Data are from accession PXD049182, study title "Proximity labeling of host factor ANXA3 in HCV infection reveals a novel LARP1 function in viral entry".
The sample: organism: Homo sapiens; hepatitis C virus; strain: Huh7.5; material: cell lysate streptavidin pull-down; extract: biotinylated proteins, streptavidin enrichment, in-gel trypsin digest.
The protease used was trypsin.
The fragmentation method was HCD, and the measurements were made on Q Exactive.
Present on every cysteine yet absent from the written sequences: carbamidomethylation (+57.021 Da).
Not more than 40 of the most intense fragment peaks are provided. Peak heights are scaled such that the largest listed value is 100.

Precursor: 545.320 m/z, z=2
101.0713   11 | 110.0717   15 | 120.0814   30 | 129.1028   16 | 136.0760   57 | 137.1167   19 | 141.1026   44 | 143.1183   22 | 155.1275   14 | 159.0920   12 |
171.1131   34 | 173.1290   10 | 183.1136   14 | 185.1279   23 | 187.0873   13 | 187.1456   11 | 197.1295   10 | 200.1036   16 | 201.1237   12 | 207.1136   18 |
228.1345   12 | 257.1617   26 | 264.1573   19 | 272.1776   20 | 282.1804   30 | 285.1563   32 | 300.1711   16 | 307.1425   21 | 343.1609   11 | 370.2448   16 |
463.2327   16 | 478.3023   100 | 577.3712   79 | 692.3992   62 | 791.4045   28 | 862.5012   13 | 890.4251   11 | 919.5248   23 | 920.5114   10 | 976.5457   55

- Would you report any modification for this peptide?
  Yes. Modification list: a heavy SILAC label on R11.

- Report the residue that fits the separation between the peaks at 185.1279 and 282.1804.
  The gap is 97.0525, which matches proline (P), residue mass 97.0528.

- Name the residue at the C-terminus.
  The residue is arginine (R).

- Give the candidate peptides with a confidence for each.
  IGGGIDVPVPR[Label:13C(6)15N(4)]
P(correct): 0.99

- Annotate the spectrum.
  143.1183 -> a2; 171.1131 -> b2; 185.1279 -> y1; 197.1295 -> VP internal; 228.1345 -> b3; 257.1617 -> a4; 282.1804 -> y2; 285.1563 -> b4; 343.1609 -> GGID internal; 478.3023 -> y4; 577.3712 -> y5; 692.3992 -> y6; 862.5012 -> y8; 919.5248 -> y9; 976.5457 -> y10

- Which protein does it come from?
  Far upstream element-binding protein 2 (KHSRP, Q92945, Homo sapiens), residues 321 to 331.